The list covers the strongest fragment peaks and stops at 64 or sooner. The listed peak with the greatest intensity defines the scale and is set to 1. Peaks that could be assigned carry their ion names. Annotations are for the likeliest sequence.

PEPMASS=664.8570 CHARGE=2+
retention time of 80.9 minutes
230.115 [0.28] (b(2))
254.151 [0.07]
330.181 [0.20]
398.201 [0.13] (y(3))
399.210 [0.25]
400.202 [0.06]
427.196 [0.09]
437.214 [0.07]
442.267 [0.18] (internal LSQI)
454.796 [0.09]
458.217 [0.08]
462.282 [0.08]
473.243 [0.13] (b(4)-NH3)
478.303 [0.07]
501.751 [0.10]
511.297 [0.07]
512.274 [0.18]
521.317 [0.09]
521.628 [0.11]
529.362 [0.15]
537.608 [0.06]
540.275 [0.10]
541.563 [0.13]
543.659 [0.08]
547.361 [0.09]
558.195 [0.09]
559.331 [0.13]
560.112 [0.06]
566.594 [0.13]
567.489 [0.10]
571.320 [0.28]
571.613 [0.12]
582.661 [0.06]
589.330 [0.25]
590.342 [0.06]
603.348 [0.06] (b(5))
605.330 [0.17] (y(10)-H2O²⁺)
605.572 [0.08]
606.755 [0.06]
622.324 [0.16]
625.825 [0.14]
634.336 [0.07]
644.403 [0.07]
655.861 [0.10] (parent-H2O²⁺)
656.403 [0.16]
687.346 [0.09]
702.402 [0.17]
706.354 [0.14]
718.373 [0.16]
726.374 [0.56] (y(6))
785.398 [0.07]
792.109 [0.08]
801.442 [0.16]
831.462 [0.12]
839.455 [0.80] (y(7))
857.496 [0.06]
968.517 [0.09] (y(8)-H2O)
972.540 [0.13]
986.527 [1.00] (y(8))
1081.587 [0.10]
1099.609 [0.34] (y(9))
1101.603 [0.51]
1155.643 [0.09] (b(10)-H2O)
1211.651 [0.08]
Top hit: TQLFLSQILEH
Probability: 0.99
PTMs: none | Molecular formula: C61H97N15O18 | Error: -10.6 ppm | Matched intensity: 39% | Observed mass: 1327.699 Da | Order not shown by the fragments: T1-Q2, S6-I8, L9-H11

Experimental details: The enzyme used for digestion was trypsin. MS instrument: timsTOF Pro.